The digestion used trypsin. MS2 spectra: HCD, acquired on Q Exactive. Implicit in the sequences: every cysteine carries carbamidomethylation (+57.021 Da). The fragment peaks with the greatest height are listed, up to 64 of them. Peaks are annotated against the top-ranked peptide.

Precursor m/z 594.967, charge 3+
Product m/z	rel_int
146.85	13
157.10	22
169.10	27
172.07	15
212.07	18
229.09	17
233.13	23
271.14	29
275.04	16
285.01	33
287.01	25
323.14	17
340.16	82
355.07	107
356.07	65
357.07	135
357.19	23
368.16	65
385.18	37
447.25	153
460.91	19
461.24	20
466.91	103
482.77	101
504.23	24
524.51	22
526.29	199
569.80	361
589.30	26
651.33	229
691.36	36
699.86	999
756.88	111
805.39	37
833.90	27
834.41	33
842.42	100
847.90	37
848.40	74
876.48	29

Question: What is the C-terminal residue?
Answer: Arginine, R.

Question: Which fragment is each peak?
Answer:
- y8++, 447.25
- y9++, 482.77
- y10++, 526.29
- y11++, 569.80
- y12++, 651.33
- y13++, 699.86
- y14++, 756.88
- y16++, 842.42
- b2, 157.10
- b3, 271.14
- b4, 385.18
- y8-NH3, 876.48
- y15-NH3++, 805.39
- y16-NH3++, 833.90
- b4-NH3, 368.16
- a4, 357.19
- p-NH3+++, 589.30
- internal AP, 169.10
- internal GN, 172.07
- internal NN, 229.09
- y16-NH3++ iso1, 834.41

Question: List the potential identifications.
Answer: VGNNPYSSAPAERPAPR
Confidence in the match: 99%

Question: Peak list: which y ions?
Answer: y8, y9, y10, y11, y12, y13, y14 and y16.

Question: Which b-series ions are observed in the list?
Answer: b2, b3 and b4.